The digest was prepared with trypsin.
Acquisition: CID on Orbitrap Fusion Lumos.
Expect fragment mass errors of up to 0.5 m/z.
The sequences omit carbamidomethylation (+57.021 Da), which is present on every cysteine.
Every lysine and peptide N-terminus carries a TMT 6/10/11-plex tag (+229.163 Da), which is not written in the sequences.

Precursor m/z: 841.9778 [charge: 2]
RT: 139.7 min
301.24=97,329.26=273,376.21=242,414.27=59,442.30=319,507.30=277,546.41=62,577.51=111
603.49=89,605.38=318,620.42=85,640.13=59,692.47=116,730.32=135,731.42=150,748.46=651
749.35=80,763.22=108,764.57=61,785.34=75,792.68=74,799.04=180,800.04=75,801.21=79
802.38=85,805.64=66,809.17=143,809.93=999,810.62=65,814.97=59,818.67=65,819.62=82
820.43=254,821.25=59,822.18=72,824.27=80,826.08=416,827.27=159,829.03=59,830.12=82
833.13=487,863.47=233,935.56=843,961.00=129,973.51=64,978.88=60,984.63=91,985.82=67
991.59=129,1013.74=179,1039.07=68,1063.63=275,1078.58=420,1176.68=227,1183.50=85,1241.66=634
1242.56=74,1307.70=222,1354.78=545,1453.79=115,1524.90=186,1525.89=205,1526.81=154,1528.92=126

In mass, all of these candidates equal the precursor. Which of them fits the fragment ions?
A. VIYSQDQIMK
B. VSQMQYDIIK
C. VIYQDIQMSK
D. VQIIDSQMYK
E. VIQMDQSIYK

Choice A, VIYSQDQIMK.

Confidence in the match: 99%
Explained peaks:
  935.56 b(6)
  748.46 y(4)
  1241.66 y(8)
  1354.78 y(9)
  833.13 precursor-H2O++
  1078.58 y(7)
  442.30 b(2)
  605.38 b(3)
  507.30 y(2)
  1063.63 b(7)
  329.26 b(1)
  820.43 b(5)
  376.21 y(1)
  863.47 y(5)
  1176.68 b(8)
  1307.70 b(9)
  731.42 y(4)-NH3
  991.59 y(6)
  692.47 b(4)
  577.51 a(3)
  301.24 a(1)
  620.42 y(3)
  802.38 b(5)-H2O
  749.35 y(4) isotope
  1242.56 y(8) isotope
  973.51 y(6)-H2O
  821.25 b(5) isotope
  414.27 a(2)